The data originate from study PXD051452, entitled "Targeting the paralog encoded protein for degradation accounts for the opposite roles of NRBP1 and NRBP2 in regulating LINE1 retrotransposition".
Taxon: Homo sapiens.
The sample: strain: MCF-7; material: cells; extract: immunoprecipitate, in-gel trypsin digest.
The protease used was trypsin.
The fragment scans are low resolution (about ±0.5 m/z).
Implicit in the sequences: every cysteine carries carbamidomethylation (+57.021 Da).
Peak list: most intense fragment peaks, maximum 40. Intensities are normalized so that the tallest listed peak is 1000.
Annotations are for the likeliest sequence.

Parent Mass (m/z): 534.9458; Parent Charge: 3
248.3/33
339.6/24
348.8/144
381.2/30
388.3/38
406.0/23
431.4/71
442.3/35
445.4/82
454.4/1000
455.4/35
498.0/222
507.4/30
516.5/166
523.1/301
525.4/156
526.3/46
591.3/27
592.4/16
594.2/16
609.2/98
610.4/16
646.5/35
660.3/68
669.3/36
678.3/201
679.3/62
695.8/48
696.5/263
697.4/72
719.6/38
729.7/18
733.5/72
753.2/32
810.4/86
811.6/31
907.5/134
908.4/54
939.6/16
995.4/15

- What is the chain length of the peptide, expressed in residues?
  Peptide length = 16 residues.

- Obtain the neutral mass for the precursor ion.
  1601.816 Da, obtained as 3 × (m/z − 1.00728).

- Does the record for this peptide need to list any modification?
  None.

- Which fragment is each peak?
  248.3: y2+ +TK
696.5: y6+
753.2: y7+ +G
810.4: y8+ +G
406.0: y8++
498.0: y10++ +SP
646.5: y13++ +SPL
431.4: y13+++
733.5: y15++ +SS
609.2: b6+
381.2: b4-H2O+
591.3: b6-H2O+
388.3: b8-H2O++
669.3: b14-H2O++
348.8: b7++ or y6++
445.4: b10-H2O++ or y9-H2O++
454.4: y9++ or b10++
907.5: y9+ or b10+
610.4: b6+ iso1
697.4: y6+ iso1
811.6: y8+ iso1

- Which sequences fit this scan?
  HSSSPLSPGGPTHLTK (prob. 99%)

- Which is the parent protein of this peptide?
  Nuclear receptor corepressor 2 (NCOR2, Q9Y618), residues 1772 to 1787.

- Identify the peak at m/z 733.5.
  m/z 733.5 represents y15++, namely the last 15 residues (SSSPLSPGGPTHLTK), charge 2+.

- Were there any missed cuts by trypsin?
  Zero missed sites.